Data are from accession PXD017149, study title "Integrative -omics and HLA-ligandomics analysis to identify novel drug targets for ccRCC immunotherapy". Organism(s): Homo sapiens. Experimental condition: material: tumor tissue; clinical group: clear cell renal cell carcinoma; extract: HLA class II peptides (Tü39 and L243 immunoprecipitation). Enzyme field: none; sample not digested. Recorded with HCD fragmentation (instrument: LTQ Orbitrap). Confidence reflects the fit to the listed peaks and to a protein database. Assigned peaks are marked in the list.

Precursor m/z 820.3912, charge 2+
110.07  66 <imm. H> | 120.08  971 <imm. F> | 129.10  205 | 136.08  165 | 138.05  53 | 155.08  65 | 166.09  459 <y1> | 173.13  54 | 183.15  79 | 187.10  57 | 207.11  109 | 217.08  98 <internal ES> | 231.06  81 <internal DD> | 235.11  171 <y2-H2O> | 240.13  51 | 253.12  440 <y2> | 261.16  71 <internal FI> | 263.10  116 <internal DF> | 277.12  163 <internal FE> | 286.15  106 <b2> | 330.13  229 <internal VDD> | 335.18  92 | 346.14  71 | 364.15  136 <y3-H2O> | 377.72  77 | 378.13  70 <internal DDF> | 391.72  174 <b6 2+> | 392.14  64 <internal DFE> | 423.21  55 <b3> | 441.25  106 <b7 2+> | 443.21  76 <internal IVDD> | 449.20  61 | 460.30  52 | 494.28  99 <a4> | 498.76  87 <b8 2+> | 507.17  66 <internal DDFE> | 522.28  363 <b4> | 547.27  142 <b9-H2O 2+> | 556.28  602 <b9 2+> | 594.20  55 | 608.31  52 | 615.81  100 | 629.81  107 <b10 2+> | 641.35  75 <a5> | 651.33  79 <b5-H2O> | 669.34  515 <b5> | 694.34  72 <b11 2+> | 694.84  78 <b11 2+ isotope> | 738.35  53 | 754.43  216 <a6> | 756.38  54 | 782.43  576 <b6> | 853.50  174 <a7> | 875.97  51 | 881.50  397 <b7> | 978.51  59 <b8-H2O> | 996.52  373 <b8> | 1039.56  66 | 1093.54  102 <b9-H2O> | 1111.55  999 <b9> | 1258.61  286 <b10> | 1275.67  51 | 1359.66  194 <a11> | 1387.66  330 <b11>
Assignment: ERHVFIVDDFESF (confidence 99%)
Mods: none
Error: +0.0 ppm
Intensity explained: 85%
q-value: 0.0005
Protein match: Collagen alpha-1(XII) chain (COL12A1, Q99715)
Taxon: Homo sapiens
Order taken from the database: E1-R2